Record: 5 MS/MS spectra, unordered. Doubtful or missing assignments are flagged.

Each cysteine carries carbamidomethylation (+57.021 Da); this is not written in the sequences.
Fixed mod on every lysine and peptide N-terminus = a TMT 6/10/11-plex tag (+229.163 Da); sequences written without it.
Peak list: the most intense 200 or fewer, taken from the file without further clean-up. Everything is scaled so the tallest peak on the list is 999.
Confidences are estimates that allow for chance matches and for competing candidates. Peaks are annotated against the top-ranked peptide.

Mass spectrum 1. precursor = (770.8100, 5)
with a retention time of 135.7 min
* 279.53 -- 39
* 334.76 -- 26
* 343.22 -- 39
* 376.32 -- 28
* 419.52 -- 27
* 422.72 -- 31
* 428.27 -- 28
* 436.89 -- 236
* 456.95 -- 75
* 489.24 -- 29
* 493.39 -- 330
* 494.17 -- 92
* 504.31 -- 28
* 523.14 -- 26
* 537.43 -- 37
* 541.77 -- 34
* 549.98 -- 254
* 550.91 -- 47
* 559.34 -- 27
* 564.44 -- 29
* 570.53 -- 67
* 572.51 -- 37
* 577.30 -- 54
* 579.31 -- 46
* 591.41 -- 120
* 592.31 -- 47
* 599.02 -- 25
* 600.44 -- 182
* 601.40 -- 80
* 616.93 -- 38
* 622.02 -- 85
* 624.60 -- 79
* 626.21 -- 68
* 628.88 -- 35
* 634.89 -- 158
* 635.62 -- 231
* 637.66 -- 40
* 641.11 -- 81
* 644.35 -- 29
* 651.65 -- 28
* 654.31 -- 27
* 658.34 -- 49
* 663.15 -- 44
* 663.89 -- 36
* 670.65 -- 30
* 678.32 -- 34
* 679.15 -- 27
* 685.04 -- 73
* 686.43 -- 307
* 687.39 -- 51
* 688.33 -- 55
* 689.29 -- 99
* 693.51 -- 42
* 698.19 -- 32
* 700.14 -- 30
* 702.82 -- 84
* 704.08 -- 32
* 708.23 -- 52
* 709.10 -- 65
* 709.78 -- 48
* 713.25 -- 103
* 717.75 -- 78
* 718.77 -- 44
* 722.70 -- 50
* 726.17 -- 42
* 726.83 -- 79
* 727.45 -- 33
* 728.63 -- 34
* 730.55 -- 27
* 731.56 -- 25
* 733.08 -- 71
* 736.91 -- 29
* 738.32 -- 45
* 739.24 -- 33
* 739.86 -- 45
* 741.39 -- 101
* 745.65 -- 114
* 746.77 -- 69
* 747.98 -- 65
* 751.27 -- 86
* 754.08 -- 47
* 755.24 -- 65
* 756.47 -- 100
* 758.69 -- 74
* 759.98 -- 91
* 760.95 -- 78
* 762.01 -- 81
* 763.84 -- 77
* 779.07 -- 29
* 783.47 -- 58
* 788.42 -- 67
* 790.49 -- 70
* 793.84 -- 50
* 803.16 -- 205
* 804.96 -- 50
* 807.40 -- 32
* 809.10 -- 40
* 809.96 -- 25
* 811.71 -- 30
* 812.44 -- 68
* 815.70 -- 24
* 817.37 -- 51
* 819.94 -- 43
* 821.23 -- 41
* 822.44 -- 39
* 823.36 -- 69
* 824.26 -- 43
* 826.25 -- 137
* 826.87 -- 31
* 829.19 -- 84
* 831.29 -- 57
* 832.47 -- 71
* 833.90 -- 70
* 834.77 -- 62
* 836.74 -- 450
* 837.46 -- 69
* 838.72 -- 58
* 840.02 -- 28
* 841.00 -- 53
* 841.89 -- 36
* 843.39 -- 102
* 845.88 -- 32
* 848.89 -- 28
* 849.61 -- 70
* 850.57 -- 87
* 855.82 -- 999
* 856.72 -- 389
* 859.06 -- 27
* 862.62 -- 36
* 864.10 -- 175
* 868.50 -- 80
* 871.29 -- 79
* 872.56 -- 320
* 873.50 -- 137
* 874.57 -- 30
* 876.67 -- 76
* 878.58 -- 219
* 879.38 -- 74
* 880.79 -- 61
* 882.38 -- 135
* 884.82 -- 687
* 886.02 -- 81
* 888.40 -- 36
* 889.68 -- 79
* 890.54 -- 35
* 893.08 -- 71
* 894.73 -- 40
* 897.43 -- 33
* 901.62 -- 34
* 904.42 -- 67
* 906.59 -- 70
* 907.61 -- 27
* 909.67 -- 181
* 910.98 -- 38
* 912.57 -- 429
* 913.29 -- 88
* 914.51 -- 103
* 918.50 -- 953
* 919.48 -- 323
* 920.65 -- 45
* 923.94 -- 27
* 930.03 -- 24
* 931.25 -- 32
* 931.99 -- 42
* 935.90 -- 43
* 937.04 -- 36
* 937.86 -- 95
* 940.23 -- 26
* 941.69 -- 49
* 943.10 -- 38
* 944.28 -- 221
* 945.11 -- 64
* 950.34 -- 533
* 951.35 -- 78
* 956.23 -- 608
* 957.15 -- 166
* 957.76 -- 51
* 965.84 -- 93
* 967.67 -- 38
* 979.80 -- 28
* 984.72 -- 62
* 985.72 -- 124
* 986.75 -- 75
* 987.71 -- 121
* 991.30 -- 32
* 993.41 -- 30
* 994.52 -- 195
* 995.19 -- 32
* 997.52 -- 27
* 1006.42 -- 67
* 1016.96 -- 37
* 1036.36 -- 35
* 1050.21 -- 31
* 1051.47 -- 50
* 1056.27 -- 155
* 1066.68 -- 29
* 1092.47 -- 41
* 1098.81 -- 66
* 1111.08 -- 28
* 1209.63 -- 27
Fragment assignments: no ion series assigned
Plausible peptides: not identified

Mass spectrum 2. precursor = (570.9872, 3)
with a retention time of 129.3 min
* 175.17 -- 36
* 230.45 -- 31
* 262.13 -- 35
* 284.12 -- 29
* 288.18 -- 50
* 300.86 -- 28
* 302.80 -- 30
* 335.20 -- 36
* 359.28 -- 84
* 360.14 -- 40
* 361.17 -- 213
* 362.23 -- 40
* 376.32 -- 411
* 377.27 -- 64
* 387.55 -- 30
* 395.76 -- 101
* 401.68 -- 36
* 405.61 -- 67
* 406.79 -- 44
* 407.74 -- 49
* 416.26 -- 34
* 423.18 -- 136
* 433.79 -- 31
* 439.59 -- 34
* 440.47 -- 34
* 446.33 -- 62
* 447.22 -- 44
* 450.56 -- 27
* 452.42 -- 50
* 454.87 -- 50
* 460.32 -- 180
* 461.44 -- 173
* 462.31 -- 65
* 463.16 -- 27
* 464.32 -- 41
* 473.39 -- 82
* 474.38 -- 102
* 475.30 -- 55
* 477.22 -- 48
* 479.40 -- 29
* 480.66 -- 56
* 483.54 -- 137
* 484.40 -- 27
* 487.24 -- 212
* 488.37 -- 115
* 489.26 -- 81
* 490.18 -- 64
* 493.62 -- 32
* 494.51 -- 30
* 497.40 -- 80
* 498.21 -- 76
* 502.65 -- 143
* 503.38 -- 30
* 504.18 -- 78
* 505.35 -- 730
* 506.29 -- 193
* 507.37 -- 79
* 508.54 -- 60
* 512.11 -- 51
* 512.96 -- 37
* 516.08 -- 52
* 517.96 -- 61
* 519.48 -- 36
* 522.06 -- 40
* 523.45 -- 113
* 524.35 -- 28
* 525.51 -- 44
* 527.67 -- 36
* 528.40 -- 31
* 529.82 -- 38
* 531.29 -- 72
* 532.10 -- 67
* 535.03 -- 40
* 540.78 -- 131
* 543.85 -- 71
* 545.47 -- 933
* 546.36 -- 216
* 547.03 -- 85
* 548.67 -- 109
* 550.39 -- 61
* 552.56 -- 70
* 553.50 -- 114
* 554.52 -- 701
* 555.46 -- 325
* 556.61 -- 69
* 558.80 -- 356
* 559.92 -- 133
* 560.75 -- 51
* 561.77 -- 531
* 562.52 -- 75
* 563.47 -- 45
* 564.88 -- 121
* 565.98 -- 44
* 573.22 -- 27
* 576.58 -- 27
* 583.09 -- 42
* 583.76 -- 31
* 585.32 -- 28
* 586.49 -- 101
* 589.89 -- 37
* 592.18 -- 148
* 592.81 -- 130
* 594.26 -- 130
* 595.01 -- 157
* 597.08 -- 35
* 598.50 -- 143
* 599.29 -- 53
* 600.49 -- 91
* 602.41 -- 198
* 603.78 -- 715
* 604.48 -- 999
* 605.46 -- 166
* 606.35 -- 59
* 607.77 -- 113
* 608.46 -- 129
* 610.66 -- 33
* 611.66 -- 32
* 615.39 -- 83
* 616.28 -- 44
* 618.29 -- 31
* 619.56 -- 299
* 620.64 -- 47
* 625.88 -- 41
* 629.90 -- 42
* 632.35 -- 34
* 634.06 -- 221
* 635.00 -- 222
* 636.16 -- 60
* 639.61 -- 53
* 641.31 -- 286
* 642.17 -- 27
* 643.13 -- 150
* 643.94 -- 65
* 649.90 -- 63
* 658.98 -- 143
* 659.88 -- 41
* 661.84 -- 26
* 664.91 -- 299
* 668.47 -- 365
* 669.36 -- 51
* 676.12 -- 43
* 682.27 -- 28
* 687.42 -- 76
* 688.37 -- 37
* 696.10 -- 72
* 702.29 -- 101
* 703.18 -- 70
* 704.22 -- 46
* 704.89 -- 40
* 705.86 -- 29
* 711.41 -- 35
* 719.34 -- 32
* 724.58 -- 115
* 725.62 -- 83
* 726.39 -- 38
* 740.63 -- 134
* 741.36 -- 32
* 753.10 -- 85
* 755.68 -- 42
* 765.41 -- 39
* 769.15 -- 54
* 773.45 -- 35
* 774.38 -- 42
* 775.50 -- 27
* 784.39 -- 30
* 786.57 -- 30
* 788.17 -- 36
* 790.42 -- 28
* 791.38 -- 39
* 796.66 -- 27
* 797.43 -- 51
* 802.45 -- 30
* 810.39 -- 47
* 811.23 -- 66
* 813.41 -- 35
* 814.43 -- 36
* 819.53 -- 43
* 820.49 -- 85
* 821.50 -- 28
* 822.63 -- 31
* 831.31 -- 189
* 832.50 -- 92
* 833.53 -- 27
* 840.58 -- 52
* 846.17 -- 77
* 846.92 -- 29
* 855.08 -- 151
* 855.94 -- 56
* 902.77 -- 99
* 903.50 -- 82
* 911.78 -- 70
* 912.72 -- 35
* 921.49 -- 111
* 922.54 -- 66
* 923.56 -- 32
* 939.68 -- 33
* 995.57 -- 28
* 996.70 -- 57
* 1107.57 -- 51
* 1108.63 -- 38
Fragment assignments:
  359.28 b1
  376.32 y1
  377.27 y1 iso1
  416.26 b2
  473.39 b3
  505.35 y2
  506.29 y2 iso1
  545.47 b8-18(2+)
  554.52 b8(2+)
  586.49 y3-18
  595.01 b9-18(2+)
  603.78 b9(2+)
  604.48 y3
  605.46 y3 iso1
  668.47 b10(2+)
  820.49 b6
  821.50 b6 iso1
  921.49 b7
  922.54 b7 iso1
  1107.57 b8
  1108.63 b8 iso1
Plausible peptides:
  EGGVTFTWVEK (prob. 0.90)
Explained intensity: 31% | From protein: Signal transducer and activator of transcription 3 (STAT3, P40763) | Location: 616-626

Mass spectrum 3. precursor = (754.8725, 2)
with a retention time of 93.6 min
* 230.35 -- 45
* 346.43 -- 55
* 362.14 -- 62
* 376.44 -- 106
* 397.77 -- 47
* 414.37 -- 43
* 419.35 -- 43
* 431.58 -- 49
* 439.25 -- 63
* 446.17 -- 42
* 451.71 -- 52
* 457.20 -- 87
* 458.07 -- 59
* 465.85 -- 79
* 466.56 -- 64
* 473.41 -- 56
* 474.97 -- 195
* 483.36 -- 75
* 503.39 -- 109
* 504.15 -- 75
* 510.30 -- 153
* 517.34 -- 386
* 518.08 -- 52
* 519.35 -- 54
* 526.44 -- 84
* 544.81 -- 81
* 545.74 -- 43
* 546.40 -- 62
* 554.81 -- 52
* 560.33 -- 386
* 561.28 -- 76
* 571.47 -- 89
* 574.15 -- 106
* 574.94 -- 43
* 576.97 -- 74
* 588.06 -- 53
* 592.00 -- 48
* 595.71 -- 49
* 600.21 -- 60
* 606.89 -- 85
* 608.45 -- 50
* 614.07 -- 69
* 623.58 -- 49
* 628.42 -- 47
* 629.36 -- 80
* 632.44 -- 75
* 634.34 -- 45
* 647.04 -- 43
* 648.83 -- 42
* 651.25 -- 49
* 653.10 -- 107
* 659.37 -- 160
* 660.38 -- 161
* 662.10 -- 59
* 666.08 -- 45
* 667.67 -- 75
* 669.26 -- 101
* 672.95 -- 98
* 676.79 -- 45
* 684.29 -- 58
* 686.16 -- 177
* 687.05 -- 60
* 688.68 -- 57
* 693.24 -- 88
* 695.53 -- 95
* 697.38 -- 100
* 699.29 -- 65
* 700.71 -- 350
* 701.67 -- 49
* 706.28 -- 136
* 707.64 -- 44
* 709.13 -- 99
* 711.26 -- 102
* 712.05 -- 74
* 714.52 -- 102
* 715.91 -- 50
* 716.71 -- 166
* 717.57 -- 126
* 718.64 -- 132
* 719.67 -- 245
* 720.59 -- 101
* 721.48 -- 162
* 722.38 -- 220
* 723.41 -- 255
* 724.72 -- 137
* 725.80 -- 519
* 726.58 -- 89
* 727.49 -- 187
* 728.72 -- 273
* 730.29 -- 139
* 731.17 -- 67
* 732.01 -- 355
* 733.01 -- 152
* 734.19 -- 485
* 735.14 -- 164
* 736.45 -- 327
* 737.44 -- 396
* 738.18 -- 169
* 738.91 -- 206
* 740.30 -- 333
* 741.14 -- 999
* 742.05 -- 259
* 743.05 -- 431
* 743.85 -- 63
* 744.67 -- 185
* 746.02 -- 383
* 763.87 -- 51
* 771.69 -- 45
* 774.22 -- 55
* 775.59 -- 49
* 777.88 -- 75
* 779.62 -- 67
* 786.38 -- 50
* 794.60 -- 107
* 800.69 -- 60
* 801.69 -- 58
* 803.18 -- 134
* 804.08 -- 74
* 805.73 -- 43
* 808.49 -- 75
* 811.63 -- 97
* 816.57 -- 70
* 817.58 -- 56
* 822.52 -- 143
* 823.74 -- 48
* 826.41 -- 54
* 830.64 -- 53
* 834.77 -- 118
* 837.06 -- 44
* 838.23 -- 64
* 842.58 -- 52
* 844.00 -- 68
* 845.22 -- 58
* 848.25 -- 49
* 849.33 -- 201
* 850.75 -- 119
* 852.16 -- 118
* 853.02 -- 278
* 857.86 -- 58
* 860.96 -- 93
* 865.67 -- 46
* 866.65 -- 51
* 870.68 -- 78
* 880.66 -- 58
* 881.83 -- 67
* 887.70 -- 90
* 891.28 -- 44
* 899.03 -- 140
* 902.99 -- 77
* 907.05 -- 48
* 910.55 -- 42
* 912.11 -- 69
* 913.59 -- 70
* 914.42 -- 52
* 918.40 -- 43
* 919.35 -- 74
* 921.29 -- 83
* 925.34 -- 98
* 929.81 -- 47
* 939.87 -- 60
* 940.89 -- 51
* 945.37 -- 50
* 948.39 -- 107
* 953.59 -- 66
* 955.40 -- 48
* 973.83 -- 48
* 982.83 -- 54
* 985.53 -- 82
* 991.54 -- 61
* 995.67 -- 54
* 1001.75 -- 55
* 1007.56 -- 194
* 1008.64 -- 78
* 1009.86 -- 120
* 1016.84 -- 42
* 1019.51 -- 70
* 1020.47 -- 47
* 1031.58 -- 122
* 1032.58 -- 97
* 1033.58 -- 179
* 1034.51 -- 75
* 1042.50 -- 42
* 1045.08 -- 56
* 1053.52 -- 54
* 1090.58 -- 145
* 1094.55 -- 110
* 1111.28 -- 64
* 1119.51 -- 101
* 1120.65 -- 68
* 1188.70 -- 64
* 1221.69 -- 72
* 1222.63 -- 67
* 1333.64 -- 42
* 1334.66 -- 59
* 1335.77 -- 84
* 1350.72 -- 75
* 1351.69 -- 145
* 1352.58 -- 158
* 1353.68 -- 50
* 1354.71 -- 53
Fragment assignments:
  362.14 a1
  419.35 y3
  560.33 y10(2+)
  574.15 b3-17
  660.38 y6
  746.02 precursor-18(2+)
  849.33 b5
  918.40 y8
  948.39 b6
  1019.51 b7
  1020.47 b7 iso1
  1090.58 b8
  1119.51 y10
  1120.65 y10 iso1
  1221.69 b9
  1222.63 b9 iso1
  1334.66 b10
Plausible peptides:
  CSNEEVAAMIR (prob. 0.60)

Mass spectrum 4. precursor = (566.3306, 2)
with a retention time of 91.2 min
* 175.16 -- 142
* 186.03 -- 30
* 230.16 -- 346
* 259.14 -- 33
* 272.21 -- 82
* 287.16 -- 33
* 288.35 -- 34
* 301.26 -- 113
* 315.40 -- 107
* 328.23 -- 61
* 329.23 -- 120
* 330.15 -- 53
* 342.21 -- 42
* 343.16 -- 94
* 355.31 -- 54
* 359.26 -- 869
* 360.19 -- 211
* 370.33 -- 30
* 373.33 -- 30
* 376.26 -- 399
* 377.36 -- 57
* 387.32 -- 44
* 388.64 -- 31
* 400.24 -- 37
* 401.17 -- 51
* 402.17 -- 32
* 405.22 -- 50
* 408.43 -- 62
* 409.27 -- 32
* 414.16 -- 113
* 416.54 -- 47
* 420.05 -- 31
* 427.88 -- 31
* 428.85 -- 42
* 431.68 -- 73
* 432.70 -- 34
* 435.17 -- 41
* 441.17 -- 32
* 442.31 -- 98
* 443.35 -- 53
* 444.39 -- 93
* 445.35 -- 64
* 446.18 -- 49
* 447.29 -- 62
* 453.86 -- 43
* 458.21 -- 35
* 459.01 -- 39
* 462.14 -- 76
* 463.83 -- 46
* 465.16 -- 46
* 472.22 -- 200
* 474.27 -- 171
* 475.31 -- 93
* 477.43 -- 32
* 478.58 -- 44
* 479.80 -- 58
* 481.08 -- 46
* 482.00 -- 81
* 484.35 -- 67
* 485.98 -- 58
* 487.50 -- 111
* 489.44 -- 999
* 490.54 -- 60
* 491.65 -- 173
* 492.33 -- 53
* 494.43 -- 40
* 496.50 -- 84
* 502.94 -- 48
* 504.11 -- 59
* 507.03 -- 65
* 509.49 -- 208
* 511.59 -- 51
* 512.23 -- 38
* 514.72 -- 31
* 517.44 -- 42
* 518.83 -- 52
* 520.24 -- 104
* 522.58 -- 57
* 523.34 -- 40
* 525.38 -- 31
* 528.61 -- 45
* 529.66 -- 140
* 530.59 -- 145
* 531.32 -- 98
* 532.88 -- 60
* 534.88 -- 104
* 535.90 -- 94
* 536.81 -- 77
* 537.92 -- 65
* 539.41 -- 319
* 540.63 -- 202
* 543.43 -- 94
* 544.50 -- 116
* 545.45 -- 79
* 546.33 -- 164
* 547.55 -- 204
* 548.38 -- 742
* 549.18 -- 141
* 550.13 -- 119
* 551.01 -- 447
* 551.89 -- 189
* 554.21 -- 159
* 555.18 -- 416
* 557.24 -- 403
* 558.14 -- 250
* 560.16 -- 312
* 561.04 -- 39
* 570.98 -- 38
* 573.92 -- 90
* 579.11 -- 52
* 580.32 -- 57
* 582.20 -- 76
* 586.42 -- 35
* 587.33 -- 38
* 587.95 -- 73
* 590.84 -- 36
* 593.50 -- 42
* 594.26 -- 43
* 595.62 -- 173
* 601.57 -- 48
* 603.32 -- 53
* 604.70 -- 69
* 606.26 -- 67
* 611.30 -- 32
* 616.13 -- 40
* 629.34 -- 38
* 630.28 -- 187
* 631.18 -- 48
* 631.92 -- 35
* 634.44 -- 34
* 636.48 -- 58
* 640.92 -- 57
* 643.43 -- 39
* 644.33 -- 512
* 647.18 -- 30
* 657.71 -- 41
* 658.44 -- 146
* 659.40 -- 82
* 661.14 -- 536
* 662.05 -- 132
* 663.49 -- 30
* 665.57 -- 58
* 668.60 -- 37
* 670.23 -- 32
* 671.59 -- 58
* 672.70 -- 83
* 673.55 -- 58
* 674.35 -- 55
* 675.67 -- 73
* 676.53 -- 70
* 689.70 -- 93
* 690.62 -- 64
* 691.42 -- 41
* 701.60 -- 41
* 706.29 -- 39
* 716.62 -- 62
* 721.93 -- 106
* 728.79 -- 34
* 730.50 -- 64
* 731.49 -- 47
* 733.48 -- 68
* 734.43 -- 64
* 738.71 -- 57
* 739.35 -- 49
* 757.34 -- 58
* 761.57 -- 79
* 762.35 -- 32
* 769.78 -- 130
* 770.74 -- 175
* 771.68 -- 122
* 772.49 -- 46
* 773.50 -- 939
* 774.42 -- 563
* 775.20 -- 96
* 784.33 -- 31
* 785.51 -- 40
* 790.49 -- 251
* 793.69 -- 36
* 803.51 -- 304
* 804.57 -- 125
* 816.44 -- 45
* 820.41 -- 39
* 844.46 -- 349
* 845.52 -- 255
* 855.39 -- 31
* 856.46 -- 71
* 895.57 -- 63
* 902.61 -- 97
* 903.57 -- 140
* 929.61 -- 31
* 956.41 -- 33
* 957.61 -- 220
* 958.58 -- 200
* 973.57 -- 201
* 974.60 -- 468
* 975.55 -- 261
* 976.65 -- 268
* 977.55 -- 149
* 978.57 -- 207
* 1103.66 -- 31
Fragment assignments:
  175.16 y1
  288.35 y2
  301.26 a1
  329.23 b1
  359.26 y3
  360.19 y3 iso1
  442.31 b2
  474.27 y4
  557.24 precursor-18(2+)
  603.32 y5
  658.44 b4
  659.40 b4 iso1
  773.50 b5
  774.42 b5 iso1
  785.51 y7-18
  803.51 y7
  804.57 y7 iso1
  844.46 b6
  957.61 b7
Plausible peptides:
  VLSEDAIR (prob. 0.75)

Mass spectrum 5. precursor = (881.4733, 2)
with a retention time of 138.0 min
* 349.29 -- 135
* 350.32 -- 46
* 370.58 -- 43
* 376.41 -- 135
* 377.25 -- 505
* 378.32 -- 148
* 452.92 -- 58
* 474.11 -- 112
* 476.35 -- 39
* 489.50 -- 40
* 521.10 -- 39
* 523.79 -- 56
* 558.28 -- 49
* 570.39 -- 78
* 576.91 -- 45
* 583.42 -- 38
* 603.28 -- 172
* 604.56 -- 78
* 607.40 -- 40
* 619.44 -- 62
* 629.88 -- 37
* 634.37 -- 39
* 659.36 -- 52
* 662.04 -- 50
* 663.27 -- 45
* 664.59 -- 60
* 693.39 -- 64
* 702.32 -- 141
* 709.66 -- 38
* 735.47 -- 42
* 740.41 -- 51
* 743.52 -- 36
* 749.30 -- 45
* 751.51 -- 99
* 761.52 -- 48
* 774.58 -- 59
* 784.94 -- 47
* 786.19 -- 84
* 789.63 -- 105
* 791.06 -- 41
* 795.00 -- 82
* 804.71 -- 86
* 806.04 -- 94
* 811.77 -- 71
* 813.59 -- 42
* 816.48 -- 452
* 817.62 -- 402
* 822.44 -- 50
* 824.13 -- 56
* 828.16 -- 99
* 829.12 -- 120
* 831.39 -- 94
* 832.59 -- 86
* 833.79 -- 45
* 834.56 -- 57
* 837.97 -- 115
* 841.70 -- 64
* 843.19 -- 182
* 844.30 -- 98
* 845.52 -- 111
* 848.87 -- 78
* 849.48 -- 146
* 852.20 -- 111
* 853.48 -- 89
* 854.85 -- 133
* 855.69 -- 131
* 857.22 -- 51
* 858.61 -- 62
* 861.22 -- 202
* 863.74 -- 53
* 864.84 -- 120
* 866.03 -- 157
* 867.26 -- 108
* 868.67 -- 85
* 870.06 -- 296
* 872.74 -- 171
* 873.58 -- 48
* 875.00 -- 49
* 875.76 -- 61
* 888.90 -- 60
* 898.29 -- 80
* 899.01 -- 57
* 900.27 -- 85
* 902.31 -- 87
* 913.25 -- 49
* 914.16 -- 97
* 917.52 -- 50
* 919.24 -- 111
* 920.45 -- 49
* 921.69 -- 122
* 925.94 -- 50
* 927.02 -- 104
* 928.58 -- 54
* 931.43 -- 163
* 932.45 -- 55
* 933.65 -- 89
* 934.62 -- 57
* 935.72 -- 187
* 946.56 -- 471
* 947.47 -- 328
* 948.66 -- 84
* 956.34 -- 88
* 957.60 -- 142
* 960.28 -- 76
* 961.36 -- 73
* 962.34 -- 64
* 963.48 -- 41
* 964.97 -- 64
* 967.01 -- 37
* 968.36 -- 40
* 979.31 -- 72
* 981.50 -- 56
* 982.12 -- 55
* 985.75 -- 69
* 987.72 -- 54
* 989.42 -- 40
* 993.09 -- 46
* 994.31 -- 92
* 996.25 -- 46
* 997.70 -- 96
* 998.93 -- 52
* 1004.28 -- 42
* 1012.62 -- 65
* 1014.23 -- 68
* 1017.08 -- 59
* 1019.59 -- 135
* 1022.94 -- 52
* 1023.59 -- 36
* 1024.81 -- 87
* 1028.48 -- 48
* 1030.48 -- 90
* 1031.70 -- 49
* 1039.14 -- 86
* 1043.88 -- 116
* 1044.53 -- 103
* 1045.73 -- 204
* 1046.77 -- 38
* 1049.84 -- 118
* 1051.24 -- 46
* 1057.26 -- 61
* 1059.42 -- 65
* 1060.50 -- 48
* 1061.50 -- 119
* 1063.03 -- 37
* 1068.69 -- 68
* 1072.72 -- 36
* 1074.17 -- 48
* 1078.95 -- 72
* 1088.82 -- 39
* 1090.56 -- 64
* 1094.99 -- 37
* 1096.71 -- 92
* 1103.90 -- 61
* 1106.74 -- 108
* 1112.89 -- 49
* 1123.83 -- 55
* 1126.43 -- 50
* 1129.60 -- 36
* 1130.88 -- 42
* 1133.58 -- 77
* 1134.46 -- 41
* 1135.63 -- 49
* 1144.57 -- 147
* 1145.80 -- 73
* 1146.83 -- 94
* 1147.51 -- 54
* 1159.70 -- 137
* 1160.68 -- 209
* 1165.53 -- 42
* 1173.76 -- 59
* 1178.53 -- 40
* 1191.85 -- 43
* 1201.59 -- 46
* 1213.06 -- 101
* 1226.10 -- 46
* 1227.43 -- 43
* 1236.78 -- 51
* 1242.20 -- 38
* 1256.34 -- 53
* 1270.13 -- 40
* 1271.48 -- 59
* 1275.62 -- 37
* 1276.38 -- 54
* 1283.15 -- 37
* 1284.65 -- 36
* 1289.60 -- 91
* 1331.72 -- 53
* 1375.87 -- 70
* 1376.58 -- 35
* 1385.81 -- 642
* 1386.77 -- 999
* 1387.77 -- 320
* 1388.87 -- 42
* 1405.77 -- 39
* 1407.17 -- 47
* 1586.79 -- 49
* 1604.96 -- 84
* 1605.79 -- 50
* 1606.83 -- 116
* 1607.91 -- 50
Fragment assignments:
  349.29 a1
  377.25 b1
  378.32 b1 iso1
  474.11 b2
  603.28 b3
  702.32 b4
  816.48 y7
  831.39 b5
  872.74 precursor-18(2+)
  931.43 y8
  932.45 y8 iso1
  946.56 b6
  947.47 b6 iso1
  1045.73 b7
  1046.77 b7 iso1
  1144.57 b8
  1159.70 y10
  1275.62 b9
  1385.81 y12
Plausible peptides:
  FPEVEDVVMVNVR (prob. 0.85)
Explained intensity: 22% | From protein: Eukaryotic translation initiation factor 2 subunit 1 (EIF2S1, P05198) | Location: 13-25

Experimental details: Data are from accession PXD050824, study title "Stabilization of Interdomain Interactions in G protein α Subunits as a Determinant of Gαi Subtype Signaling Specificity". Species of origin: Homo sapiens. Proximity-labeling proteomics compared the interaction partners of the closely related G protein subunits Gαi1 and Gαi2 to explain why Gαi1 engages targets such as PDZ-RhoGEF more strongly. Labeled proteins were digested on bead, multiplexed with TMT 11-plex and fractionated, so each run mixes all conditions. The digest was prepared with trypsin. MS2 spectra: CID, acquired on Orbitrap Fusion. The fragment scans are low resolution (about ±0.5 m/z).